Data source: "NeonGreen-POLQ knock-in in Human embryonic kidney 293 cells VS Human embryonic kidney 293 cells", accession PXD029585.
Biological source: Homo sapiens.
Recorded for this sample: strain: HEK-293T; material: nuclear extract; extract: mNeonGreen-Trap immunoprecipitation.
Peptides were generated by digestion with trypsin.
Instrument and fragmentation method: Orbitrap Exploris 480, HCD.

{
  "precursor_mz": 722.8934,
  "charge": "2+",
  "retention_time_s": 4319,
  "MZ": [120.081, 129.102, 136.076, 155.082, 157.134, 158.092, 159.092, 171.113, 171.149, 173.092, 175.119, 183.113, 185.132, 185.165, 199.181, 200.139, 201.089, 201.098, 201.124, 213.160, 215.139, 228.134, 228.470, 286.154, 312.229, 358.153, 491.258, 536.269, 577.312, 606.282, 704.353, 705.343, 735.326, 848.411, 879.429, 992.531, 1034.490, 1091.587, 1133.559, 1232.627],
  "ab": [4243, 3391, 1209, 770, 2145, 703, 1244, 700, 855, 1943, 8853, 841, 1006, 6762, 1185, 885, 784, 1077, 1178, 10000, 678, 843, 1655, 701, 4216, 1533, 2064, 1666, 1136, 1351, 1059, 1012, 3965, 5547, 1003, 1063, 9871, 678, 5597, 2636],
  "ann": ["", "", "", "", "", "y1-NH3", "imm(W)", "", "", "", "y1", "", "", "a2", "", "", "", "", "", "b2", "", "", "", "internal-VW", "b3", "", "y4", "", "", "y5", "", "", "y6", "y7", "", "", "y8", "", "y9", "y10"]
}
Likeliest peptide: VLVVWIEDQTSR
Match confidence: confident, 99%
Modifications: none; Molecular formula: C65H105N17O20; Cleavages seen: 8 of 11; Measured neutral mass: 1443.772 Da; Stretches of unproven order: V1-L2, Q9-S11